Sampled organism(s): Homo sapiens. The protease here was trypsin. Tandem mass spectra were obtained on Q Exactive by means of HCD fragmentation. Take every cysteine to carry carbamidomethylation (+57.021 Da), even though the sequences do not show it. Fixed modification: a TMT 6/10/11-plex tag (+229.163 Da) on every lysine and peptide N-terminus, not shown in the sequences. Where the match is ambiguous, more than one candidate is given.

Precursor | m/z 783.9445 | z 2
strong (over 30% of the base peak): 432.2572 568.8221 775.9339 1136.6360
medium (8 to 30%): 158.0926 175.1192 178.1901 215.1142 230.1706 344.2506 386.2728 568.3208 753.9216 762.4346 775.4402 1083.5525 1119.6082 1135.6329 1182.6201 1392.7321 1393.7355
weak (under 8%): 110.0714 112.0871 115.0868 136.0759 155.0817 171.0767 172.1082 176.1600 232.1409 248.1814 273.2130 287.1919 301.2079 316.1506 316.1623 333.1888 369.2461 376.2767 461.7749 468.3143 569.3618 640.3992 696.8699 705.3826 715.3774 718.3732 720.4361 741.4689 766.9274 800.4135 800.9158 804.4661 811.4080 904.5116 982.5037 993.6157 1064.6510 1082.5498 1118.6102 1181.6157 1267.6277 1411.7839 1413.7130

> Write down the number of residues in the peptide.
Residues: 12.

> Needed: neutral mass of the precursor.
The value is 1565.874 Da, the product of (m/z − 1.00728) and 2.

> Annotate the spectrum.
175.1192: y1 +R; 232.1409: y2 +G; 333.1888: y3 +T; 432.2572: y4 +V; 1082.5498: y10; 1181.6157: y11 +V; 386.2728: b1 +R; 1135.6329: b8; 568.3208: b8²⁺; 158.0926: y1-NH3; 215.1142: y2-NH3; 316.1623: y3-NH3; 468.3143: b2-NH3; 569.3618: b3-NH3; 640.3992: b4-NH3; 904.5116: b6-NH3; 1118.6102: b8-NH3; 316.1506: int TVD; 112.0871: R-NH3 immonium; 136.0759: Y immonium; 230.1706: whole tag

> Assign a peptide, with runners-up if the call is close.
RVTAYTVDVTGR
P(correct): 99%

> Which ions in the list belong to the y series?
y1, y2, y3, y4, y10 and y11.